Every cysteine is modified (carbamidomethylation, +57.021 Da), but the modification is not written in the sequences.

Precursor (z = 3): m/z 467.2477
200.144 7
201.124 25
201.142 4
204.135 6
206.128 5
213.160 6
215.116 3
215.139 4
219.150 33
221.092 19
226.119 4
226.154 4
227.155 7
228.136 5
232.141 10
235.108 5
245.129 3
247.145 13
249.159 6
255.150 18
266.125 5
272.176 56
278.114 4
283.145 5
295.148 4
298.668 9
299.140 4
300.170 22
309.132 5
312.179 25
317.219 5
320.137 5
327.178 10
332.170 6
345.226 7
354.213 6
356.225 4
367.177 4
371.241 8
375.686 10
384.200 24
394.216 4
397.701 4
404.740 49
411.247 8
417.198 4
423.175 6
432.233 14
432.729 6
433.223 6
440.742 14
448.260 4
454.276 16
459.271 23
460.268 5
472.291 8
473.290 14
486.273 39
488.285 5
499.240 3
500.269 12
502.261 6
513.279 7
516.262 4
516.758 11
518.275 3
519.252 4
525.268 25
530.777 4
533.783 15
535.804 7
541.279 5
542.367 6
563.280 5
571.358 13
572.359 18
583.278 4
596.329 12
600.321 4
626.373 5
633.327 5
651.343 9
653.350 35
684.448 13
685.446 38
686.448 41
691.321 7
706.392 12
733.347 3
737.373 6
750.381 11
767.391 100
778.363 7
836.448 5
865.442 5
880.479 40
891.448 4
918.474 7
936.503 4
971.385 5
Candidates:
- GYIWINGHNLGR 99%
Mods: none
Chemical formula: C64H94N20O16
Share of listed intensity explained: 33%
Protein match: Beta-galactosidase (LOC113517594, A0ABM3MGP1)
Position in protein: 599-610
Organism: Galleria mellonella
Labelled peaks: 767.391 y7+; 880.479 y8+; 653.350 y6+; 525.268 y9-NH3++; 384.200 y7++; 459.271 y4+; 221.092 b2+; 533.783 y9++; 440.742 y8++; 432.233 y8-NH3++; 596.329 y5+; 327.178 y6++; 375.686 y7-NH3++; 232.141 y2+; 298.668 y5++; 345.226 y3+; 423.175 internal NGHN; 309.132 internal NGH; 519.252 b9-H2O++; 215.116 y2-NH3+

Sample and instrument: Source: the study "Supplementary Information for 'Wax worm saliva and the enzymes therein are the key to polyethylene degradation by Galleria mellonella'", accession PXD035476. The sample was taken from Galleria mellonella. Experimental condition: material: saliva; time: larva; medium: beeswax. Digestion protease: trypsin. The experiment used Q Exactive HF as its mass spectrometer.